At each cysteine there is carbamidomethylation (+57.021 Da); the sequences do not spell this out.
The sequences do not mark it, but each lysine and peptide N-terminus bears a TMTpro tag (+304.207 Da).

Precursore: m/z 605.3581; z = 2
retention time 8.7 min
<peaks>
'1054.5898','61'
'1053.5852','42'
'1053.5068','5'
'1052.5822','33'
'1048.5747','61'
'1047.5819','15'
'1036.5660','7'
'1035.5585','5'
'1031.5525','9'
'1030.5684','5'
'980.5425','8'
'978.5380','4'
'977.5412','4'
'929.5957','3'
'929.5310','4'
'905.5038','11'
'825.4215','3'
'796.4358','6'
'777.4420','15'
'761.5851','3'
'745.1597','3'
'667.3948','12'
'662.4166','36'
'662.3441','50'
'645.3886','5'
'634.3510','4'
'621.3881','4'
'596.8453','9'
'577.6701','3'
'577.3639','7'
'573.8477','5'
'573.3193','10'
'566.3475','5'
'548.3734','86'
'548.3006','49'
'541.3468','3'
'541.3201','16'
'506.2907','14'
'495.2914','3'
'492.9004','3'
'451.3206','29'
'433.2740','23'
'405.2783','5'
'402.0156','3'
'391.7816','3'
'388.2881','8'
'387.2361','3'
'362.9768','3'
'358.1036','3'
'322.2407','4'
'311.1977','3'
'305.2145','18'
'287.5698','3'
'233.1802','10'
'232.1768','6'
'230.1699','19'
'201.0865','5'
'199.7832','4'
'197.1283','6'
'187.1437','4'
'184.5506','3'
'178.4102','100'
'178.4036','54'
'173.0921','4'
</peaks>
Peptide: AGDGGPK
Conf.: uncertain
Could also be: none in contention
Precursor neutral mass: 1208.702 Da
Annotated peaks: 305.2145 = whole tag | 405.2783 = a2 | 433.2740 = b2 | 451.3206 = y1 | 548.3006 = b3 | 548.3734 = y2 | 596.8453 = parent-17^2 | 634.3510 = a5 | 645.3886 = y4-17 | 662.3441 = b5 | 662.4166 = y4 | 777.4420 = y5

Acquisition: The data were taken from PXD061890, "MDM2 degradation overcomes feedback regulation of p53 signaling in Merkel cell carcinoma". Source organism: Homo sapiens. Digestion enzyme: trypsin. Data were collected with HCD fragmentation on Orbitrap Fusion Lumos.